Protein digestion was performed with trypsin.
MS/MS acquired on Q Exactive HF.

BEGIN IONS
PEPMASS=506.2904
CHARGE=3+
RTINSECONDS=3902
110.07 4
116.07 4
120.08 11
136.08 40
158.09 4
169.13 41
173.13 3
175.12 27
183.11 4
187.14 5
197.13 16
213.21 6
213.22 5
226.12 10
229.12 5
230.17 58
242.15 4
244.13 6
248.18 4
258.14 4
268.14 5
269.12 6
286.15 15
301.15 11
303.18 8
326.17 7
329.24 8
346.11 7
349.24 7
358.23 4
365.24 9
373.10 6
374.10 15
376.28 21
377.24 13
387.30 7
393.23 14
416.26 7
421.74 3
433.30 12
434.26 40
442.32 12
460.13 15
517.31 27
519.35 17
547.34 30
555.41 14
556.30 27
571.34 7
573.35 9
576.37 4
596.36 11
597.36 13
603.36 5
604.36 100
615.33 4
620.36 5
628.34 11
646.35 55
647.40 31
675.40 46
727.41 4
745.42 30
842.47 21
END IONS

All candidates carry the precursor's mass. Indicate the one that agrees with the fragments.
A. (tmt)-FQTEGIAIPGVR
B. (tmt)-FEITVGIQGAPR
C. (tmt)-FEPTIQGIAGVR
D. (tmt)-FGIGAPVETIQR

Which one? D, (tmt)-FGIGAPVETIQR. The b and y ion matches total 2 for A, 2 for B, 2 for C and 13 for D.

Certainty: secure, 99%
Interpreted peaks:
b4	604.36
tag ion	230.17
y5	646.35
b5	675.40
PV-CO internal	169.13
b2	434.26
a5	647.40
y6	745.42
b3	547.34
y1	175.12
y4	517.31
y7	842.47
a3	519.35
PV internal	197.13
y2-NH3	286.15
b1	377.24
y5-H2O	628.34
immonium F	120.08
GAP internal	226.12
y2	303.18
y3	416.26
PVE internal	326.17
a1	349.24
VE internal	229.12
y1-NH3	158.09
IQ internal	242.15
a4	576.37
y6-H2O	727.41
y7^2	421.74